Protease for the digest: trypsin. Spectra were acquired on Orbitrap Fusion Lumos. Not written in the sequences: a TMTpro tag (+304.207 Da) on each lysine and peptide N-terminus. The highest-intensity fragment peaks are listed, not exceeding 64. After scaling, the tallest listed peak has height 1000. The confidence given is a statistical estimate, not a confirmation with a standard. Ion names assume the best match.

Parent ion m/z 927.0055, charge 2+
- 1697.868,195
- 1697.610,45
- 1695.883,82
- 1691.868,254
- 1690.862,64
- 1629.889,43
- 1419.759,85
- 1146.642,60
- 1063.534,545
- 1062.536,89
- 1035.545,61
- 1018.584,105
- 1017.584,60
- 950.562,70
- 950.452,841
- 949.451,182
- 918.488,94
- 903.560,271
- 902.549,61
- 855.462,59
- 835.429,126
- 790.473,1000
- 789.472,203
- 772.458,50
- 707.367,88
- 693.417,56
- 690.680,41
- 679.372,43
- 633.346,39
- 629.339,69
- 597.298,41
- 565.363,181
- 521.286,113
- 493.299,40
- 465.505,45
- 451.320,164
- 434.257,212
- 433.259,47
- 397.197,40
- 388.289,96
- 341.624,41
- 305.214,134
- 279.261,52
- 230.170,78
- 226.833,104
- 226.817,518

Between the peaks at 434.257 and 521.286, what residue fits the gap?
Gap of 87.029 observed, consistent with residue mass 87.032 for serine (S).

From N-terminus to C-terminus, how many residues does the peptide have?
The peptide is 10 residues long.

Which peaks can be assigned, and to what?
y1 +K 451.320
y2 +N 565.363
y3 +Q 693.417
y4 +P 790.473
y5 +L 903.560
y6 +D 1018.584
y7 +Q 1146.642
y9 +SW 1419.759
b1 +E 434.257
b2 +S 521.286
b3 +W 707.367
b4 +Q 835.429
b5 +D 950.452
b6 +L 1063.534
y4-H2O 772.458
a2 493.299
a3 679.372
a6 1035.545
precursor-NH3(2+) 918.488
cleaved tag 305.214

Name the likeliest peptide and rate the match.
ESWQDLPQNK (confidence 99%)